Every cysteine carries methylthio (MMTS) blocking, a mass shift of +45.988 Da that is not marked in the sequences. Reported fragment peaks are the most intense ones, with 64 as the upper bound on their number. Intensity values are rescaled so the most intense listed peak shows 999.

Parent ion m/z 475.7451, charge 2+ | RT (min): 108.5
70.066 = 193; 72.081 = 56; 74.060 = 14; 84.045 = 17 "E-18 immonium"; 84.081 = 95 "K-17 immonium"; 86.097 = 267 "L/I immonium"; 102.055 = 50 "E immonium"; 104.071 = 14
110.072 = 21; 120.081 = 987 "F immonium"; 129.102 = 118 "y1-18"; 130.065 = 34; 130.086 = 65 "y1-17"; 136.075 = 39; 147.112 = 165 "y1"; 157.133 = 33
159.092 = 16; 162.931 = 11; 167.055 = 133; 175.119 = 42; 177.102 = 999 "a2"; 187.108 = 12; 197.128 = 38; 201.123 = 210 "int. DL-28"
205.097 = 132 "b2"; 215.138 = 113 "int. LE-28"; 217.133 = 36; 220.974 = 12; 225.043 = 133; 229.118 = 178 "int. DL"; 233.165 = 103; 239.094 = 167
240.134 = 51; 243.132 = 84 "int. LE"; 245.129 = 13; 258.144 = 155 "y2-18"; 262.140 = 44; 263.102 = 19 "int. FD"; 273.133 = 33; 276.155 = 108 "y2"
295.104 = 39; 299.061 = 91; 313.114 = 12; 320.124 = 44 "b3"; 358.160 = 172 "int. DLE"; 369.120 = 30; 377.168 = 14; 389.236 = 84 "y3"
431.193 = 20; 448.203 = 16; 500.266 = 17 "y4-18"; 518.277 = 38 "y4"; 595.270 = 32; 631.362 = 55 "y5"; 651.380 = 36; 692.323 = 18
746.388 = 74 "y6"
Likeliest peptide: GFDLEIEK
Conf.: firm, 99%
Modified residues: none; Theoretical neutral mass: 949.4757 Da; Bond coverage: 6 of 7; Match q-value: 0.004; Protein: Targeting protein for Xklp2 (TPX2, Q9ULW0); Precursor neutral mass: 949.476 Da

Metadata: Taxonomy: Homo sapiens. The sample: material: nuclear extract of leukemia cells; treatment: anti-BRD4 pull-down; extract: BRD4 immunopurification, on-bead digest. Digestion was done with trypsin. Instrument used: Q Exactive. Fragmentation used: HCD.